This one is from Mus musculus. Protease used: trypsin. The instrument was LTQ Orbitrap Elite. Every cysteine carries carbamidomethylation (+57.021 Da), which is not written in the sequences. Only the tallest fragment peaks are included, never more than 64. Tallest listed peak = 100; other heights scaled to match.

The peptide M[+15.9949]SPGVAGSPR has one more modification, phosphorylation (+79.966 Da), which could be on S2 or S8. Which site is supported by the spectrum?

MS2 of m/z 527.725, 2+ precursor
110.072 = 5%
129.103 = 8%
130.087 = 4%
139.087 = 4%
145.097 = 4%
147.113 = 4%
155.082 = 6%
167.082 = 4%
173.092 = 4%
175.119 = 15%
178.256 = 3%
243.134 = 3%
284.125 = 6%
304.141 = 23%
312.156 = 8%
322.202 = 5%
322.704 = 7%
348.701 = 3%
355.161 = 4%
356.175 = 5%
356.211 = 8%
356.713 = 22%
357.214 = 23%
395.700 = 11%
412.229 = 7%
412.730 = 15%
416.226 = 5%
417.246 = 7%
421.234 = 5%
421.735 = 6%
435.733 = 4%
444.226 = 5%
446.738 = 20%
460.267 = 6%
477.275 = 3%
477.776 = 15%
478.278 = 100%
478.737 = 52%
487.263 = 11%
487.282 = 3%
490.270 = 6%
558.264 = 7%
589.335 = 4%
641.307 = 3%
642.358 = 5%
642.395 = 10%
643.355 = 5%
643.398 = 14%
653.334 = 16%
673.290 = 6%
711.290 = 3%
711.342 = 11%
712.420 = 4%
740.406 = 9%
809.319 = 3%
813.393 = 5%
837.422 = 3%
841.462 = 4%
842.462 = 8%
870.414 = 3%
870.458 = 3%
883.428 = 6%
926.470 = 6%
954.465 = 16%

Localized to S2: M[+15.9949]S[+79.9663]PGVAGSPR. y5 at 487.263, y7 at 643.355 and y8 at 740.406 will fit S2 but will not fit S8.

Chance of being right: 99%
Fragment annotation: 175.119 -> y1, 416.226 -> y4, 478.737 -> prec-H3PO4++, 487.263 -> y5, 643.355 -> y7, 740.406 -> y8